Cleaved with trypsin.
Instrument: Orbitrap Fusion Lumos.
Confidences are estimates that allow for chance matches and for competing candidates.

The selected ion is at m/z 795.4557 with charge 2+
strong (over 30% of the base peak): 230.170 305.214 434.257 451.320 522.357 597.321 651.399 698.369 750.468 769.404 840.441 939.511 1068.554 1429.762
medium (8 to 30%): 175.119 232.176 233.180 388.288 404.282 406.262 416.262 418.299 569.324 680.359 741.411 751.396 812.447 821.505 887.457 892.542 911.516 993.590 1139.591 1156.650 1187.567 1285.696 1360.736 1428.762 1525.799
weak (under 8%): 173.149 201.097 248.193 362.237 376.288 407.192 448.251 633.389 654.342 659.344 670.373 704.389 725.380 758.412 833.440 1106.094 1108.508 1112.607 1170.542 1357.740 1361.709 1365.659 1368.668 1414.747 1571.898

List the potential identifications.
(+304.21)-EYTAAVEAK(+304.21)
Confidence in the match: 99%

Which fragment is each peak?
{"840.441": "b5+", "434.257": "b1+", "769.404": "b4+", "939.511": "b6+", "522.357": "y2+", "451.320": "y1+", "651.399": "y3+", "1068.554": "b7+", "698.369": "b3+", "305.214": "cleaved tag", "597.321": "b2+", "750.468": "y4+", "821.505": "y5+", "892.542": "y6+", "1139.591": "b8+", "993.590": "y7+", "406.262": "a1+", "1156.650": "y8+", "569.324": "a2+", "751.396": "b4-H2O+", "812.447": "a5+", "911.516": "a6+", "741.411": "a4+", "680.359": "b3-H2O+", "670.373": "a3+", "633.389": "y3-H2O+", "407.192": "int YTAA"}

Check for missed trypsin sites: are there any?
No missed sites.

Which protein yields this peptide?
Prohibitin-2 (Phb2, O35129), residues 192 to 200.

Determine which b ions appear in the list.
b1, b2, b3, b4, b5, b6, b7 and b8.